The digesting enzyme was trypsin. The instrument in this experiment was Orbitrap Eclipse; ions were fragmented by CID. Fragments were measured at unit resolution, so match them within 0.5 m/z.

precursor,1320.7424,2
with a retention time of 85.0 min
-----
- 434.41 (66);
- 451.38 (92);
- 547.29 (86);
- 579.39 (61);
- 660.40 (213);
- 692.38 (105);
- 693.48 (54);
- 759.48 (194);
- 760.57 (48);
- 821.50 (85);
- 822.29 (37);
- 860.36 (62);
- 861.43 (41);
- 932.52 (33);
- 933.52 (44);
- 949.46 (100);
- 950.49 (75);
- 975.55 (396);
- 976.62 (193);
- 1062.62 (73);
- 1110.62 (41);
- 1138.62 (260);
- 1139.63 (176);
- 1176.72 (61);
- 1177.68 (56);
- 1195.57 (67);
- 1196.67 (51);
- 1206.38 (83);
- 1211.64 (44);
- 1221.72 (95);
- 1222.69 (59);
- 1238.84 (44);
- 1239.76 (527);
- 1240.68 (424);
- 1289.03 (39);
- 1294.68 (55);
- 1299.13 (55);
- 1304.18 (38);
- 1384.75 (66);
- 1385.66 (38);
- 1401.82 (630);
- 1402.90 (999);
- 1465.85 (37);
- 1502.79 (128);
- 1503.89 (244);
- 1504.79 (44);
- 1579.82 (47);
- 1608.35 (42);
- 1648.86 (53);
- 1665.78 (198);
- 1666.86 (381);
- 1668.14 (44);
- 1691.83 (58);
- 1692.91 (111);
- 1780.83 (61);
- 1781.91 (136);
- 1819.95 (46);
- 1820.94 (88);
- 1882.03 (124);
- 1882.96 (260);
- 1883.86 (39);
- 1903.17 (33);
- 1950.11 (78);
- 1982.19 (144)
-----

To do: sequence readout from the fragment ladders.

The 2+ precursor at m/z 1320.7424 corresponds to a neutral mass of 2639.470 Da.

y series, read from the C-terminus, beginning at water plus a proton (19.018):
y1 451.38: +432.36 = K(+304.21)
y2 579.39: +128.01 = Q
y3 692.38: +112.99 = L/I
y4 821.50: +129.12 = E
y5 949.46: +127.96 = Q
y6 1062.62: +113.16 = L/I
y7 1176.72: +114.10 = N
y9 1401.82: +225.10 = a gap, perhaps P + Q
y10 1502.79: +100.97 = T
y11 1665.78: +162.99 = Y
y12 1780.83: +115.05 = D
y13 1882.03: +101.20 = T
From the last y ion up to MH+: 758.45 = a gap, left open

The b ions, taken from the N-terminus, build up from a proton (1.007):
b2 547.29: +546.28 = a gap, perhaps E + L/I, or N + Q, after taking off the terminal +304.21
b3 660.40: +113.11 = L/I
b4 759.48: +99.08 = V
b6 975.55: +216.07 = a gap, perhaps D + T, or E + S
b7 1138.62: +163.07 = Y
b8 1239.76: +101.14 = T
b? 1691.83: +452.07 = a gap, left open
b? 1819.95: +128.12 = Q

From these steps alone: <gap 546.28>LVTDYT<gap 225.10>NLQELQK(+304.21). Leu and Ile weigh the same, so both are written L.

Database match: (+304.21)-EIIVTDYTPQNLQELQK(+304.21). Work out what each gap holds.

The gap of 546.28 is (+304.21)-EI, calculated 546.334.
The gap of 225.10 is PQ, calculated 225.111.
Calculated mass 2639.467 Da; observed 2639.470 Da.

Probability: 99%
Annotated peaks:
y1+: 451.38
b2+: 547.29
y2+: 579.39
b3+: 660.40
y3+: 692.38
y3+ isotope: 693.48
b4+: 759.48
b4+ isotope: 760.57
y4+: 821.50
y5+: 949.46
y5+ isotope: 950.49
b6+: 975.55
b6+ isotope: 976.62
y6+: 1062.62
a7+: 1110.62
b7+: 1138.62
b7+ isotope: 1139.63
y7+: 1176.72
y7+ isotope: 1177.68
a8+: 1211.64
b8-H2O+: 1221.72
b8+: 1239.76
b8+ isotope: 1240.68
y9-NH3+: 1384.75
y9-NH3+ isotope: 1385.66
y9+: 1401.82
y10+: 1502.79
y11-NH3+: 1648.86
y11+: 1665.78
b12+: 1691.83
y12+: 1780.83
b13+: 1819.95
y13+: 1882.03